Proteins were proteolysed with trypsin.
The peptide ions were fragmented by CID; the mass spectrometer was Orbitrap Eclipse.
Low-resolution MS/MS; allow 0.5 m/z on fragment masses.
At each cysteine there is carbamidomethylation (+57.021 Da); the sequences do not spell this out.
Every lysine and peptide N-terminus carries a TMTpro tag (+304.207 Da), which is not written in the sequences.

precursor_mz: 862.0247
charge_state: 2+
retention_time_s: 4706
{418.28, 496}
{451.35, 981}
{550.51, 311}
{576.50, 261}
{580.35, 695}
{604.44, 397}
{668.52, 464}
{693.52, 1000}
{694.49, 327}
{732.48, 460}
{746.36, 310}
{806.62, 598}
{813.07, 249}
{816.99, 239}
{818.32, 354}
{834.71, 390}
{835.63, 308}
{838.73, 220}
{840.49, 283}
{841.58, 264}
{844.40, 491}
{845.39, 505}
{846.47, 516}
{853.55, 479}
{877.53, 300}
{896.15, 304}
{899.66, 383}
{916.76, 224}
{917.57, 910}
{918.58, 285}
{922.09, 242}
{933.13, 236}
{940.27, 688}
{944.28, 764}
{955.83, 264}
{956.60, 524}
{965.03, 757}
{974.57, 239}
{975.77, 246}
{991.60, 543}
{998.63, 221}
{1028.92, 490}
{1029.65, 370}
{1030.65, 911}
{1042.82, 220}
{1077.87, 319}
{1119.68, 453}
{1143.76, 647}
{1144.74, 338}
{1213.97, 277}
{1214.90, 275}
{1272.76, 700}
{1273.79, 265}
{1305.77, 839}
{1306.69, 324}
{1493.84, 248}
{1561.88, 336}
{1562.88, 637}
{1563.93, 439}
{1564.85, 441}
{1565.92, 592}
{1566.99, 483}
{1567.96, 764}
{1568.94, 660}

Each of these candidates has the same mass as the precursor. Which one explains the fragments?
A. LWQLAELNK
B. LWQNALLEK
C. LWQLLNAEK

Answer: B (LWQNALLEK).

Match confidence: 0.99
Fragment matches:
418.28 → b1
451.35 → y1
576.50 → a2
580.35 → y2
604.44 → b2
693.52 → y3
694.49 → y3 isotope
732.48 → b3
806.62 → y4
846.47 → b4
877.53 → y5
917.57 → b5
918.58 → b5 isotope
974.57 → y6-NH3
991.60 → y6
1030.65 → b6
1119.68 → y7
1143.76 → b7
1144.74 → b7 isotope
1272.76 → b8
1273.79 → b8 isotope
1305.77 → y8
1306.69 → y8 isotope